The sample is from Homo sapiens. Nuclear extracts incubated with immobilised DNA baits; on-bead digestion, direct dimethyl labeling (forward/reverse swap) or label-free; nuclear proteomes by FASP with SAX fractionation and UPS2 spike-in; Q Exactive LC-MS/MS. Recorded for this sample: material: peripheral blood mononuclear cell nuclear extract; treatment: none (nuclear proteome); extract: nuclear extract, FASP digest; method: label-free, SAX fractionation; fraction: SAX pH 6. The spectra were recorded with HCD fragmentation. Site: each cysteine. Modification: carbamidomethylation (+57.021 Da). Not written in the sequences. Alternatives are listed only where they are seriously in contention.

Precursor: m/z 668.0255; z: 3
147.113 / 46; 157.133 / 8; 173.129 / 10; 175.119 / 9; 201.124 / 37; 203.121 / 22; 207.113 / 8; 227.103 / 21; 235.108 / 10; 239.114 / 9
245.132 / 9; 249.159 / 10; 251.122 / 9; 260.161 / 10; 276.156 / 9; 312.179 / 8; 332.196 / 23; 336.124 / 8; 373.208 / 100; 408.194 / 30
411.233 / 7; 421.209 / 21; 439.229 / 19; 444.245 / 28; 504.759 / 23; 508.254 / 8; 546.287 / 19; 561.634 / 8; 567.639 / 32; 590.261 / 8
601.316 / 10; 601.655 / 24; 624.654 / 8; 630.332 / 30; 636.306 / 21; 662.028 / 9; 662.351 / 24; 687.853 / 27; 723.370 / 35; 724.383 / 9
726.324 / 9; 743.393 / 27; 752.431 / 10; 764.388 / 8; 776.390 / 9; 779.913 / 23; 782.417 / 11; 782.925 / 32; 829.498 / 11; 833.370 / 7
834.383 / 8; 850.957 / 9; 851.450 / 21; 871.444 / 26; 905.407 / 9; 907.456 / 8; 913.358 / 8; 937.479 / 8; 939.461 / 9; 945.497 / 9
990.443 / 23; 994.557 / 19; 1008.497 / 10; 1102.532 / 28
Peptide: ISTHSLLLEHQDAIAPEK
Confidence: firm
Modifications: none
Precursor mass error: +0.8 ppm
Share of listed intensity explained: 56%
Protein: Ras GTPase-activating-like protein IQGAP2 (IQGAP2, Q13576)
Residues: 1216-1233
Protein's organism: Homo sapiens
Residues the ladder does not order: I1-S2, S5-L7, L8-E9
Fragment annotation:
mz,ion
373.208,y3
147.113,y1
201.124,b2
723.370,b13 2+
567.639,y15 3+
630.332,b11 2+
444.245,y4
743.393,y7
687.853,b12 2+
871.444,y8
662.351,precursor-NH3 3+
779.913,b14 2+
504.759,y9 2+
227.103,PE internal
994.557,b9
439.229,b4
782.417,y14 2+
601.316,y16 3+
752.431,b7
1008.497,y9
173.129,a2
850.957,y15 2+
239.114,TH internal
662.028,precursor-H2O 3+
276.156,y2
508.254,b5-H2O
411.233,a4